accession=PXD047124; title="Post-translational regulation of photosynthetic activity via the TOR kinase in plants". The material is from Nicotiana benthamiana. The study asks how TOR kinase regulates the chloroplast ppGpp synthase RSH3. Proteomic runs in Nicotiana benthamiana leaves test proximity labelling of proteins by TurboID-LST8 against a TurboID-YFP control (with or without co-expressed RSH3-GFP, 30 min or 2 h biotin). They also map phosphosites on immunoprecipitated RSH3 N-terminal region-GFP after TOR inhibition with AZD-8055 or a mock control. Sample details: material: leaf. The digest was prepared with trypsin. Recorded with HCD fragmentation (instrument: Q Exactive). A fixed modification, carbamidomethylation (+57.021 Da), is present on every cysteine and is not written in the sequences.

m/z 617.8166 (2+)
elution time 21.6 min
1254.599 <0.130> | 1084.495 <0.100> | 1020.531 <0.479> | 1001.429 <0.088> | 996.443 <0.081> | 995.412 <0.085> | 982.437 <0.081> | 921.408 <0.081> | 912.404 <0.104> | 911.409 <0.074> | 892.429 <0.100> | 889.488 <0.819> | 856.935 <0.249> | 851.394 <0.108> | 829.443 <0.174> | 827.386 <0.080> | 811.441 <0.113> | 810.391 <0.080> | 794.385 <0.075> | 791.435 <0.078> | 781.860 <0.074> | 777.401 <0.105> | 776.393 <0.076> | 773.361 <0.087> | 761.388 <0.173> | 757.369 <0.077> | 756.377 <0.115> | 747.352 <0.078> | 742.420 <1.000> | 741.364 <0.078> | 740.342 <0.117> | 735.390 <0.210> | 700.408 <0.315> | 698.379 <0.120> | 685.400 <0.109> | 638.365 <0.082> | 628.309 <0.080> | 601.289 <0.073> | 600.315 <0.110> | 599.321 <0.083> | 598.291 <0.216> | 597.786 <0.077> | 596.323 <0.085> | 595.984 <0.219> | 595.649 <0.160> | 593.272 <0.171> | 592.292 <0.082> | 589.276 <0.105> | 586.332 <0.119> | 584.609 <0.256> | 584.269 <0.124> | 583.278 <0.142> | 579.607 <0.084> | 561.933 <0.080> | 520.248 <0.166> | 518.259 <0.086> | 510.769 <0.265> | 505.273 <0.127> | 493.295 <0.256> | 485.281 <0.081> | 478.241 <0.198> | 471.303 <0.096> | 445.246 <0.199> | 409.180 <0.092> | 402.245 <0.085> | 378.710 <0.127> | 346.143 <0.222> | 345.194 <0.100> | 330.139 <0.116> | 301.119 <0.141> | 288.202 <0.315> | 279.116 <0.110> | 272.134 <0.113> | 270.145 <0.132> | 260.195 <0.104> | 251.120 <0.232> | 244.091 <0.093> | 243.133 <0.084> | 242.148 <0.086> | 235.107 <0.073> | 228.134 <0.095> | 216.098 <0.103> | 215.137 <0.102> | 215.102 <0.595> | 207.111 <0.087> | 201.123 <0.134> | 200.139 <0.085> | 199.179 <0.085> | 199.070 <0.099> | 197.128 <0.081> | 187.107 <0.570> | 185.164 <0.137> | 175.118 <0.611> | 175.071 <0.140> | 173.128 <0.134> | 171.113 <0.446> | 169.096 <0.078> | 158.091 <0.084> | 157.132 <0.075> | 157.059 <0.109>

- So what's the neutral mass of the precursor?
  In daltons, 1233.619, from (m/z − 1.00728) × 2.

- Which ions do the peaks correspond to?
  471.303 = y4; 586.332 = y5 +D; 685.400 = y6 +V; 742.420 = y7 +G; 889.488 = y8 +F; 445.246 = y8++; 1020.531 = y9 +M; 510.769 = y9++; 215.102 = b2 +DV; 346.143 = b3 +M; 200.139 = y2-H2O; 201.123 = y2-NH3; 187.107 = a2

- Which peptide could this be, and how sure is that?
  DVMFGVDRPAK, 99%